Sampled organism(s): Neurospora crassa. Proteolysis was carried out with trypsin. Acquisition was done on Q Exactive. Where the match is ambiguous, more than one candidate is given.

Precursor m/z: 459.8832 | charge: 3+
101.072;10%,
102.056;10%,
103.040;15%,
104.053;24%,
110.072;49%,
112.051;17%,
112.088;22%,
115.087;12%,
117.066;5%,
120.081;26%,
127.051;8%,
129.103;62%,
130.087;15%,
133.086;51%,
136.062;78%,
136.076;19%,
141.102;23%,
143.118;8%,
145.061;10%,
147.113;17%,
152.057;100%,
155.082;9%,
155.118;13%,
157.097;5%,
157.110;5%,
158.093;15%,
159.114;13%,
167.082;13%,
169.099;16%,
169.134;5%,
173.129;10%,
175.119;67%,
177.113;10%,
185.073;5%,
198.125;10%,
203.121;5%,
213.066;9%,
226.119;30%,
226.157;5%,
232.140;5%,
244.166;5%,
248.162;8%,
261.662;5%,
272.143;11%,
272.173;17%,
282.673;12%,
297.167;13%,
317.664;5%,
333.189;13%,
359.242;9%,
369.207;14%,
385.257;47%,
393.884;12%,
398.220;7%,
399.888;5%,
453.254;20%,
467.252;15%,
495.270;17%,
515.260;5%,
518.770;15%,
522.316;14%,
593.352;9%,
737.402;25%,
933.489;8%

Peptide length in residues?
13 residues.

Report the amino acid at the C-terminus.
Arginine (R)

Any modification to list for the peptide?
Yes (phosphorylation on S5).

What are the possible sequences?
GSVMS(ph)VGSAHPLR
Confidence: firm

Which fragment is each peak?
104.053 (immonium M), 110.072 (immonium H), 112.088 (immonium R-NH3), 117.066 (a2), 127.051 (b2-H2O), 145.061 (b2), 157.110 (y1-H2O), 158.093 (y1-NH3), 175.119 (y1), 226.119 (b3-H2O), 261.662 (y4 2+), 369.207 (y7 2+), 385.257 (y3), 453.254 (y9-H3PO4 2+), 518.770 (y10-H3PO4 2+), 522.316 (y4), 593.352 (y5), 737.402 (y7)

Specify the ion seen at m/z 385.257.
mz=385.257; ion=y3; description=the last 3 residues (PLR), charge 1+

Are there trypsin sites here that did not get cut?
None were missed.

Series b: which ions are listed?
b2.